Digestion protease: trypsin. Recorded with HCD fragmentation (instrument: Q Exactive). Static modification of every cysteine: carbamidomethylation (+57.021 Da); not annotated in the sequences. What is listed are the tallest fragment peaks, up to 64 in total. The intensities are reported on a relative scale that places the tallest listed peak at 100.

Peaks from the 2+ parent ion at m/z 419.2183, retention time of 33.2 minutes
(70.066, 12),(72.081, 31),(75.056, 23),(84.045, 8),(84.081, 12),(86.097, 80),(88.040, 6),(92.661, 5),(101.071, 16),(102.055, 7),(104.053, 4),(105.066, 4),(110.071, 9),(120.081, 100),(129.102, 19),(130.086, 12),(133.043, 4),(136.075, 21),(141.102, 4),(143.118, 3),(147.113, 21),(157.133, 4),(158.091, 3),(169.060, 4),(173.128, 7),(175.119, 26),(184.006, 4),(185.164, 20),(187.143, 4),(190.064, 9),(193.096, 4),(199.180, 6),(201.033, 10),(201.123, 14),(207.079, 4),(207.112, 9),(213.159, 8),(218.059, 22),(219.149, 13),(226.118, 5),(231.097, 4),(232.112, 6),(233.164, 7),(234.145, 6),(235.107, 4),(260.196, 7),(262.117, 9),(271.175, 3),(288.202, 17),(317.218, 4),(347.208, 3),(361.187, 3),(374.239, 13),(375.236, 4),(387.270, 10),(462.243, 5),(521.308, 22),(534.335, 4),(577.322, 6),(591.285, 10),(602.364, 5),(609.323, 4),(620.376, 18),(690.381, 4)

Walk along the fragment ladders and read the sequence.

In neutral form, the 2+ precursor at m/z 419.2183 has a mass of 836.422 Da.

y ladder, read from the C-terminal end, beginning with water plus a proton (19.018):
y1 147.113: +128.095 = K
y2 260.196: +113.083 = L/I
y3 317.218: +57.022 = G
y4 374.239: +57.021 = G
y5 521.308: +147.069 = F
y6 620.376: +99.068 = V
Intact peptide (MH+) less the final y ion: 217.05 = a gap that fits C(+57.02) + G (order open)

Partial sequence: <217.05>VFGGLK. L = Leu or Ile.

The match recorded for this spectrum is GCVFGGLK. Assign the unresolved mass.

217.05 Da is GC(+57.02), whose residues add up to 217.052.
The whole peptide comes to 836.421 Da, against 836.422 measured.

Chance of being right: 0.99
Marked peaks: 147.113 -> y1; 260.196 -> y2; 317.218 -> y3; 374.239 -> y4; 521.308 -> y5; 620.376 -> y6; 218.059 -> b2; 129.102 -> y1-H2O; 130.086 -> y1-NH3; 190.064 -> a2; 262.117 -> internal FGG; 361.187 -> internal VFGG; 72.081 -> imm V; 84.081 -> imm K-NH3; 86.097 -> imm L/I; 120.081 -> imm F; 133.043 -> imm C(cam)